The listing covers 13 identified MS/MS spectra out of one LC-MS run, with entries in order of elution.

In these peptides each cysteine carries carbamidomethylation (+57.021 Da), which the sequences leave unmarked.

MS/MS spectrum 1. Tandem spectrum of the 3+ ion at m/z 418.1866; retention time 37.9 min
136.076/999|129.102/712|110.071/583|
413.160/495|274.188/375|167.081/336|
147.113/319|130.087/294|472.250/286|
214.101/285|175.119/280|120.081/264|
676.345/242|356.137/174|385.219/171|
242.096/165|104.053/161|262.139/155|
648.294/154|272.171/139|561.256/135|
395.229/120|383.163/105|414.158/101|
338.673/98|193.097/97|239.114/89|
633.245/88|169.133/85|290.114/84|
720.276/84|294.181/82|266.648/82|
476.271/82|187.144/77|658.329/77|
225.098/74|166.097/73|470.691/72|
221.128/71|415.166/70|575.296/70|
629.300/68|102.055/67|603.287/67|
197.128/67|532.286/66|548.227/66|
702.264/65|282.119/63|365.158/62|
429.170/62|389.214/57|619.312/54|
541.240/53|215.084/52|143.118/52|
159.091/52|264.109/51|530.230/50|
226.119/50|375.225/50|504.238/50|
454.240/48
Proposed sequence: (pyro)-QMNGYGSHTFK
Confidence: firm, 99%
Runners-up: n/a
PTMs: cyclisation to pyroglutamate on the N-terminus
Error: +3.0 ppm
Bonds covered: 6 of 10
Matched peaks:
  147.113 y1
  294.181 y2
  395.229 y3
  532.286 y4
  266.648 y4++
  619.312 y5
  676.345 y6
  338.673 y6++
  129.102 y1-H2O
  130.087 y1-NH3
  658.329 y6-H2O
  215.084 a2
  264.109 int. GSH-H2O
  282.119 int. GSH
  104.053 immonium M
  110.071 immonium H
  120.081 immonium F
  136.076 immonium Y

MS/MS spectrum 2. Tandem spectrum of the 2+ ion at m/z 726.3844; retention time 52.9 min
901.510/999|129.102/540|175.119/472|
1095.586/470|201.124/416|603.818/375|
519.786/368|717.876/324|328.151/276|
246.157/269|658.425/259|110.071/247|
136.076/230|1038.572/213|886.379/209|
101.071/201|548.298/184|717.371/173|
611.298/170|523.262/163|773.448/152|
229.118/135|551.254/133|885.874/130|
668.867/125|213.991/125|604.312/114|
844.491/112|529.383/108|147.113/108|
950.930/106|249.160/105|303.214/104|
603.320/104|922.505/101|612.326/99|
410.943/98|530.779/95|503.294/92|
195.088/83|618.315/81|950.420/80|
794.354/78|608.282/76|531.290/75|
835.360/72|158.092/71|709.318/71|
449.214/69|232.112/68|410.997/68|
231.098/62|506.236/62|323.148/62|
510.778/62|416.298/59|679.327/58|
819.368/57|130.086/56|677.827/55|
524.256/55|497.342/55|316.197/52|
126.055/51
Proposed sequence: DLQGHGADELIKR
Confidence: firm, 99%
Runners-up: n/a
PTMs: none
Error: +1.0 ppm
Bonds covered: 12 of 12
Matched peaks:
  175.119 y1
  303.214 y2
  416.298 y3
  529.383 y4
  658.425 y5
  773.448 y6
  844.491 y7
  901.510 y8
  1038.572 y9
  519.786 y9++
  1095.586 y10
  548.298 y10++
  612.326 y11++
  668.867 y12++
  229.118 b2
  551.254 b5
  608.282 b6
  679.327 b7
  794.354 b8
  158.092 y1-NH3
  510.778 y9-H2O++
  603.320 y11-H2O++
  603.818 y11-NH3++
  201.124 a2
  523.262 a5
  717.371 prec-H2O++
  717.876 prec-NH3++
  195.088 int. GH
  323.148 int. QGH
  101.071 immonium Q
  110.071 immonium H

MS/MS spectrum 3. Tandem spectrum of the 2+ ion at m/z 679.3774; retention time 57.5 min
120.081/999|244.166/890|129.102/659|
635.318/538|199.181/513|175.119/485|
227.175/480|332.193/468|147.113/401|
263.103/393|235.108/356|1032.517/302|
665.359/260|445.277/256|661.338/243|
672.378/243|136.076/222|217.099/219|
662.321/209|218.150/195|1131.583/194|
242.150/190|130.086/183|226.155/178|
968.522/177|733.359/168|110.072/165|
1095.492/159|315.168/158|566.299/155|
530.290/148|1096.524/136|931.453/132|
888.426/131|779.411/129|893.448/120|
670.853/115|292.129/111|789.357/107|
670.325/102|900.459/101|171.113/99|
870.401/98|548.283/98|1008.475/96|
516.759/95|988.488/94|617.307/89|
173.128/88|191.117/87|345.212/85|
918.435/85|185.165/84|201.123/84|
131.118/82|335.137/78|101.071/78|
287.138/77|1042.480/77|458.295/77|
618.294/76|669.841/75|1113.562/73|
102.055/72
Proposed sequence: LLVGNKCDLTPK
Confidence: firm, 99%
Runners-up: n/a
PTMs: only the fixed ones
Error: -2.4 ppm
Bonds covered: 7 of 11
Matched peaks:
  147.113 y1
  244.166 y2
  345.212 y3
  458.295 y4
  733.359 y6
  1032.517 y9
  516.759 y9++
  1131.583 y10
  566.299 y10++
  227.175 b2
  900.459 b8
  129.102 y1-H2O
  130.086 y1-NH3
  226.155 y2-H2O
  1113.562 y10-H2O
  199.181 a2

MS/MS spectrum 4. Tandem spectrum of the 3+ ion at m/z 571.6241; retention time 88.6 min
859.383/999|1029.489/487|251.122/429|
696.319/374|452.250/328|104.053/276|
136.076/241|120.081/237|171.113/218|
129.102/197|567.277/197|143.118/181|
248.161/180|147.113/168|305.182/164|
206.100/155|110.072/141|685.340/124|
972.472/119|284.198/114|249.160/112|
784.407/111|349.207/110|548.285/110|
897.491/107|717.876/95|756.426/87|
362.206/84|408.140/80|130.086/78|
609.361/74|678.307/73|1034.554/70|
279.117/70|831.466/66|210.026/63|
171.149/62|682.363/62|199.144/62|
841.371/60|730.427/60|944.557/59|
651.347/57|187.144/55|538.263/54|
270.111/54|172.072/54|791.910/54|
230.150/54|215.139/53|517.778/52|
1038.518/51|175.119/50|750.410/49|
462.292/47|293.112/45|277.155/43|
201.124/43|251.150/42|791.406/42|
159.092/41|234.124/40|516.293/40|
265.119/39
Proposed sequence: MFASELHLVHWNTK
Confidence: firm, 99%
Runners-up: n/a
PTMs: none
Error: +0.0 ppm
Bonds covered: 11 of 13
Matched peaks:
  147.113 y1
  248.161 y2
  362.206 y3
  548.285 y4
  685.340 y5
  784.407 y6
  897.491 y7
  1034.554 y8
  517.778 y8++
  682.363 y11++
  717.876 y12++
  791.406 y13++
  279.117 b2
  129.102 y1-H2O
  130.086 y1-NH3
  230.150 y2-H2O
  251.122 a2
  104.053 immonium M
  110.072 immonium H
  120.081 immonium F
  159.092 immonium W
  791.910 y13++ 13C
Further peaks fit a co-eluting peptide: LGIYEDFGTK [z=2] - b2 171.113, b3 284.198, y3 305.182, y4 452.250, y5 567.277, y6 696.319, y7 859.383, y8 972.472, y9 1029.489

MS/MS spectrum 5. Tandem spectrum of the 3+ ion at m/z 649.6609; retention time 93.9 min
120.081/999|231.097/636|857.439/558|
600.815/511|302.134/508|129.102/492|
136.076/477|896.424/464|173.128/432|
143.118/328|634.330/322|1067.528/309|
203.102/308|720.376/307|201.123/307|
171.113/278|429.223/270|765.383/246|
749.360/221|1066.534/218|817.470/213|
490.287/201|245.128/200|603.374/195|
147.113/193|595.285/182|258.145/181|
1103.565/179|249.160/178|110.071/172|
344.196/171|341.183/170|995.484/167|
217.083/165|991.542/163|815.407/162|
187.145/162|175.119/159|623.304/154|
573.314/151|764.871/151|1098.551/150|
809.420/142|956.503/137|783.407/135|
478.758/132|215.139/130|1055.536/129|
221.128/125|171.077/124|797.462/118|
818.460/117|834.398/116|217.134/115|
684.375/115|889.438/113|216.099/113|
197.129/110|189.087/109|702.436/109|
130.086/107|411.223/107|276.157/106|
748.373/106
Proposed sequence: VAFTGSTEVGHLVM(ox)QAAGR
Confidence: good, 90%
Runners-up: n/a
PTMs: oxidation on M14
Error: -3.7 ppm
Bonds covered: 6 of 18
Matched peaks:
  175.119 y1
  748.373 y7
  1055.536 y10
  764.871 y15++
  815.407 y16++
  171.113 b2
  684.375 y7-CH4SO
  797.462 y8-CH4SO
  991.542 y10-CH4SO
  783.407 y16-CH4SO++
  143.118 a2
  110.071 immonium H
  120.081 immonium F

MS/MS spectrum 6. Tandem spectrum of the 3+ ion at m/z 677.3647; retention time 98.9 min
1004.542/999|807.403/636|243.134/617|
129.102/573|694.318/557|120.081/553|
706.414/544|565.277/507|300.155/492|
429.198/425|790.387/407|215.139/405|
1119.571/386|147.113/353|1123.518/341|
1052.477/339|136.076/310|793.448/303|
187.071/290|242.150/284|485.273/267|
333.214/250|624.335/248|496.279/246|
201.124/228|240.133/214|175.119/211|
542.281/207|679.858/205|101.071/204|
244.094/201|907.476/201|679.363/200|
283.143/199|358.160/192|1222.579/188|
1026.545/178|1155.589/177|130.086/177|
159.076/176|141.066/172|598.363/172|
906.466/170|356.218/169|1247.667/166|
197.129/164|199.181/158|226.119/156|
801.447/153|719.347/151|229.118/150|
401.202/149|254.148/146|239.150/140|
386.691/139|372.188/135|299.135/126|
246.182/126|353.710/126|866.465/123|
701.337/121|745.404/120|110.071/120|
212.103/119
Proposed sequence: ADLEILQKDPNSPLYSVK
Confidence: firm, 99%
Runners-up: n/a
PTMs: none
Error: -0.4 ppm
Bonds covered: 13 of 17
Matched peaks:
  147.113 y1
  246.182 y2
  333.214 y3
  496.279 y4
  706.414 y6
  353.710 y6++
  793.448 y7
  1004.542 y9
  1119.571 y10
  1247.667 y11
  624.335 y11++
  801.447 y14++
  187.071 b2
  300.155 b3
  429.198 b4
  542.281 b5
  1026.545 b9
  129.102 y1-H2O
  130.086 y1-NH3
  679.363 y12-H2O++
  679.858 y12-NH3++
  159.076 a2
  401.202 a4
  201.124 int. DL-CO
  212.103 int. PN
  215.139 int. LE-CO
  229.118 int. DL
  242.150 int. LQ
  243.134 int. LE
  299.135 int. PNS
  356.218 int. LEI
  358.160 int. DLE
  372.188 int. QKD
  485.273 int. LQKD
  101.071 immonium Q
  136.076 immonium Y

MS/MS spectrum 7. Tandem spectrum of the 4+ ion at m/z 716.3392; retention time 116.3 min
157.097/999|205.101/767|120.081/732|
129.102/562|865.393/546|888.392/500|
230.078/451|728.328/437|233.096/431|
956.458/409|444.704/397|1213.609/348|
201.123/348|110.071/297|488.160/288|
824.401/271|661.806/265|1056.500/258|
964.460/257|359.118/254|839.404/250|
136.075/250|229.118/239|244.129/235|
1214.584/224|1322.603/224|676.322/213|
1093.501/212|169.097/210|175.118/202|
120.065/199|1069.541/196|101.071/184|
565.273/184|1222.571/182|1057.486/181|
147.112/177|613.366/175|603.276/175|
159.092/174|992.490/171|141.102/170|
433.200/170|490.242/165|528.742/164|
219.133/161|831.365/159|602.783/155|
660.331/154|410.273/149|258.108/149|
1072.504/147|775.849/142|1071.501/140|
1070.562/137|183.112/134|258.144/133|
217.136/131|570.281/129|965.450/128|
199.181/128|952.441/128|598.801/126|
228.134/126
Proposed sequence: TMLITHMQDLQEVTQEVHYENFR
Confidence: good, 90%
Runners-up: n/a
PTMs: none
Error: -7.0 ppm
Bonds covered: 10 of 22
Matched peaks:
  175.118 y1
  565.273 y4
  728.328 y5
  865.393 y6
  433.200 y6++
  964.460 y7
  1093.501 y8
  1322.603 y10
  661.806 y10++
  233.096 b2
  956.458 b8
  1071.501 b9
  831.365 y13-NH3++
  205.101 a2
  101.071 immonium Q
  110.071 immonium H
  120.081 immonium F
  136.075 immonium Y
  1072.504 b9 13C

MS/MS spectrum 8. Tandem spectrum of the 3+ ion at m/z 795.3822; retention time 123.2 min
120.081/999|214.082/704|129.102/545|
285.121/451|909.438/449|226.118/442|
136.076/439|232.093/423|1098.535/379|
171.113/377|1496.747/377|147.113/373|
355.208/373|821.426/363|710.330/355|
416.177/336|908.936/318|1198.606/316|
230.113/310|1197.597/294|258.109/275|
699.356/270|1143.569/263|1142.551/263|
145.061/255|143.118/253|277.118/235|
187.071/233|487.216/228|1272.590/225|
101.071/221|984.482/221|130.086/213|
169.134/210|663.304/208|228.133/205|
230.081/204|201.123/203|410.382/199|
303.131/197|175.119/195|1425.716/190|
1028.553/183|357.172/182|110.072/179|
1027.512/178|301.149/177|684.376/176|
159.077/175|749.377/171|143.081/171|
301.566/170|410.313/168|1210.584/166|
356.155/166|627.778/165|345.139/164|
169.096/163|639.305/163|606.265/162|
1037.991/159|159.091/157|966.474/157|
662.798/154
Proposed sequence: SGSAADTQAVADIVNYHLNFYK
Confidence: good, 90%
Runners-up: n/a
PTMs: none
Error: -8.2 ppm
Bonds covered: 12 of 21
Matched peaks:
  147.113 y1
  684.376 y5
  821.426 y6
  984.482 y7
  1098.535 y8
  1197.597 y9
  1425.716 y11
  1496.747 y12
  145.061 b2
  232.093 b3
  303.131 b4
  1037.991 b20++
  129.102 y1-H2O
  130.086 y1-NH3
  214.082 b3-H2O
  285.121 b4-H2O
  356.155 b5-H2O
  230.113 int. SAA
  258.109 int. AAD
  301.149 int. TQA
  345.139 int. DTQ
  416.177 int. ADTQ
  101.071 immonium Q
  110.072 immonium H
  120.081 immonium F
  136.076 immonium Y
  1198.606 y9 13C

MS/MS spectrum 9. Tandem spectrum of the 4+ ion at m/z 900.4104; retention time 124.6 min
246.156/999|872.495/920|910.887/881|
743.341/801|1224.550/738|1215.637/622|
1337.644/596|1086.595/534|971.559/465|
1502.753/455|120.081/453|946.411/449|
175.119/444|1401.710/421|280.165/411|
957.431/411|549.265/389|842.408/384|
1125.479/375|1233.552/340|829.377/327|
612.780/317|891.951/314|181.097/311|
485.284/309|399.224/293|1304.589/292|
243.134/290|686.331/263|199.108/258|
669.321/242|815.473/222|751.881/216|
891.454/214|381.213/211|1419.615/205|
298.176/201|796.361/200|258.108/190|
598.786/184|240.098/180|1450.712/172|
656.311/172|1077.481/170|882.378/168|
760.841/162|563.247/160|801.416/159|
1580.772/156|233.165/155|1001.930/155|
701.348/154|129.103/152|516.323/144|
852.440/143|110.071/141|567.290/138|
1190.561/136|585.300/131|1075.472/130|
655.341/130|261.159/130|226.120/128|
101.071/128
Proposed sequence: FLEEHPGGEEVLLEQAGGDATDAFEDVGHSTDAR
Confidence: firm, 99%
Runners-up: n/a
PTMs: none
Error: -0.2 ppm
Bonds covered: 22 of 33
Matched peaks:
  175.119 y1
  246.156 y2
  181.097 y3++
  549.265 y5
  686.331 y6
  743.341 y7
  842.408 y8
  957.431 y9
  1233.552 y11
  1304.589 y12
  1419.615 y13
  760.841 y14++
  796.361 y15++
  882.378 y17++
  910.887 y18++
  946.411 y19++
  261.159 b2
  656.311 b5
  1125.479 b10
  563.247 b10++
  1224.550 b11
  612.780 b11++
  1337.644 b12
  669.321 b12++
  1450.712 b13
  1001.930 y20-NH3++
  233.165 a2
  240.098 int. EQ-H2O
  243.134 int. LE
  258.108 int. EQ
  101.071 immonium Q
  110.071 immonium H
  120.081 immonium F

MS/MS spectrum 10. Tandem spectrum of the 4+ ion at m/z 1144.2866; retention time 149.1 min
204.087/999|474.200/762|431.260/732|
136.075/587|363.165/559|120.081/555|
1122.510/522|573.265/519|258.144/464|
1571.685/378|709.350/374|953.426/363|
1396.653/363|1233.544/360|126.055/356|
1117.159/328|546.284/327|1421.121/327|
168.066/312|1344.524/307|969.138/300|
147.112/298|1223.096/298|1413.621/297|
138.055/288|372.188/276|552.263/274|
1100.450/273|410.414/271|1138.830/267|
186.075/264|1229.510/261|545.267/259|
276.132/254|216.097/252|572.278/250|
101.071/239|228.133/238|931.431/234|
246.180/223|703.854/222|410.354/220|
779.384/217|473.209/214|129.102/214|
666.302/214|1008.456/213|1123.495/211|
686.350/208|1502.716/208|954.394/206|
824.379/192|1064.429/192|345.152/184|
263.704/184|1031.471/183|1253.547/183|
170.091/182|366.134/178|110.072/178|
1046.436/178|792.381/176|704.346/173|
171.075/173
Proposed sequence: SGINPFDSQETKPYKNDPEILAMTNLVSAYQNNDINEFEK
Confidence: good, 90%
Runners-up: n/a
PTMs: none
Error: -9.2 ppm
Bonds covered: 11 of 39
Matched peaks:
  147.112 y1
  552.263 y4
  666.302 y5
  779.384 y6
  1008.456 y8
  1122.510 y9
  1413.621 y11
  1571.685 y13
  258.144 b3
  372.188 b4
  1223.096 b22++
  129.102 y1-H2O
  1233.544 y10-NH3
  101.071 immonium Q
  120.081 immonium F
  136.075 immonium Y
Further peaks fit a co-eluting peptide: QSFQVIENLHDLFGDDDLDEM(ox)EDYDGQVK [z=3] - b2 216.097, y2 246.180, b3 363.165, y4 431.260, y5 546.284, y6 709.350, y7 824.379, y9 1100.450, y11 1344.524

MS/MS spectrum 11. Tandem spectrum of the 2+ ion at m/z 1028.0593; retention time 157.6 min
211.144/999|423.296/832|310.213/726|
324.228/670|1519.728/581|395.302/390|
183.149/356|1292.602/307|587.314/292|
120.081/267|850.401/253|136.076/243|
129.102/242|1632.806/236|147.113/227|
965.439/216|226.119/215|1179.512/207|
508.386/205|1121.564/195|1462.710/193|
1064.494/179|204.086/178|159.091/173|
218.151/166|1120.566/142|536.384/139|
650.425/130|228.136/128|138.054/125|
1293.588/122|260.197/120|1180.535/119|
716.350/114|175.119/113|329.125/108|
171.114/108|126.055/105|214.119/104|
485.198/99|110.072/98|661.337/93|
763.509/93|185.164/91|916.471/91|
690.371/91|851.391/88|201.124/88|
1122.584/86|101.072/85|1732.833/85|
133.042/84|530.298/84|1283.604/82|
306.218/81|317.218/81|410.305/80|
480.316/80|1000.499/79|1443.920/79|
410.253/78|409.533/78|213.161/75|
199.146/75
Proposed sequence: LPIVIGGLLDVDCSEDVIK
Confidence: firm, 99%
Runners-up: n/a
PTMs: only the fixed ones
Error: +3.5 ppm
Bonds covered: 13 of 18
Matched peaks:
  147.113 y1
  260.197 y2
  690.371 y6
  850.401 y7
  1064.494 y9
  1179.512 y10
  1292.602 y11
  1462.710 y13
  1519.728 y14
  1632.806 y15
  211.144 b2
  324.228 b3
  423.296 b4
  536.384 b5
  650.425 b7
  763.509 b8
  129.102 y1-H2O
  306.218 b3-H2O
  183.149 a2
  395.302 a4
  508.386 a5
  171.114 int. IG
  185.164 int. IV-CO
  213.161 int. IV
  228.136 int. IGG
  310.213 int. PIV
  480.316 int. PIVIG
  133.042 immonium C(cam)

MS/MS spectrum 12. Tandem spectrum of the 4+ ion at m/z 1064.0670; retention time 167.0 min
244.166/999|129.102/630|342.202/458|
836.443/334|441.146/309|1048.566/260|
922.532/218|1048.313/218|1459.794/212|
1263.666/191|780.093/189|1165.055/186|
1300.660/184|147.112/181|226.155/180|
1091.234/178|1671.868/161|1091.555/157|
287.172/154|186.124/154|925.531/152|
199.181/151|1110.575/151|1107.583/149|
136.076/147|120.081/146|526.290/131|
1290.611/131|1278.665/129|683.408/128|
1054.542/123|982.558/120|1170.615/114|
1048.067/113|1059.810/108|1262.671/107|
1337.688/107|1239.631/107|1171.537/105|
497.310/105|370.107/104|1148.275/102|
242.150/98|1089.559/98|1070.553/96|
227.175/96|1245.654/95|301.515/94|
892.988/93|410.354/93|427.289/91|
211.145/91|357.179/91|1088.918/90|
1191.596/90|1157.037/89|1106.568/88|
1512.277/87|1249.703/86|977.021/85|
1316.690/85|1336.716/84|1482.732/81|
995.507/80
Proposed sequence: TGKPLSVELGPGIM(ox)GSIFDGIQRPLEDIAHLM(ox)QSIYIPK
Confidence: good, 90%
Runners-up: n/a
PTMs: oxidation on M14 and oxidation on M32
Error: +2.7 ppm
Bonds covered: 14 of 38
Matched peaks:
  147.112 y1
  244.166 y2
  995.507 y8
  1245.654 y10
  1316.690 y11
  780.093 y20+++
  1300.660 y22++
  1091.234 y29+++
  287.172 b3
  497.310 b5
  683.408 b7
  342.202 b7++
  925.531 b9
  982.558 b10
  1249.703 b13
  1107.583 b22++
  129.102 y1-H2O
  226.155 y2-H2O
  1048.067 prec-CH4SO++++
  1059.810 prec-NH3++++
  526.290 int. PLSVE
  120.081 immonium F
  136.076 immonium Y
  1048.313 prec-CH4SO++++ 13C
  1048.566 prec-CH4SO++++ 13C2

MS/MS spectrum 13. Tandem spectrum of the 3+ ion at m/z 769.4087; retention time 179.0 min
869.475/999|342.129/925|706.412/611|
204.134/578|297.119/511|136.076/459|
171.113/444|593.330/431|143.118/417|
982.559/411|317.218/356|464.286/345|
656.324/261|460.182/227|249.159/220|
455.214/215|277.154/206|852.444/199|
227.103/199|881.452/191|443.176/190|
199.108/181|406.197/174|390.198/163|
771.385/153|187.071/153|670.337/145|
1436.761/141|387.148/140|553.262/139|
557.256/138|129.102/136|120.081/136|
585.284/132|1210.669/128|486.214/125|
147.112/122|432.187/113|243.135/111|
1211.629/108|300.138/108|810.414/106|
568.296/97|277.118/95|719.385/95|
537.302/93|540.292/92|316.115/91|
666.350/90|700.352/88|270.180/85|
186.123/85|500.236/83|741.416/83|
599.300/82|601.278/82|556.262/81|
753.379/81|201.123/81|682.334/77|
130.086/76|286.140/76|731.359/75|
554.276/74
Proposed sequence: AVVGEEALTPEDLLYLEFLGK
Confidence: firm, 99%
Runners-up: n/a
PTMs: none
Error: -2.2 ppm
Bonds covered: 14 of 20
Matched peaks:
  147.112 y1
  204.134 y2
  317.218 y3
  464.286 y4
  593.330 y5
  706.412 y6
  869.475 y7
  982.559 y8
  1210.669 y10
  1436.761 y12
  171.113 b2
  270.180 b3
  585.284 b6
  656.324 b7
  129.102 y1-H2O
  130.086 y1-NH3
  186.123 y2-H2O
  852.444 b9-H2O
  143.118 a2
  187.071 int. GE
  199.108 int. TP
  227.103 int. PE
  243.135 int. LE
  249.159 int. LY-CO
  277.118 int. EF
  277.154 int. LY
  286.140 int. VGE
  316.115 int. GEE
  342.129 int. PED
  387.148 int. GEEA
  406.197 int. YLE
  443.176 int. TPED
  455.214 int. PEDL
  553.262 int. YLEF
  568.296 int. PEDLL
  731.359 int. PEDLLY
  120.081 immonium F
  136.076 immonium Y

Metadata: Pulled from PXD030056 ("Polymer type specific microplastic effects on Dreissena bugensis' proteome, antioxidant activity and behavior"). The sample analysed here came from Dreissena rostriformis bugensis. Digestion protease: trypsin. MS used: Q Exactive HF-X.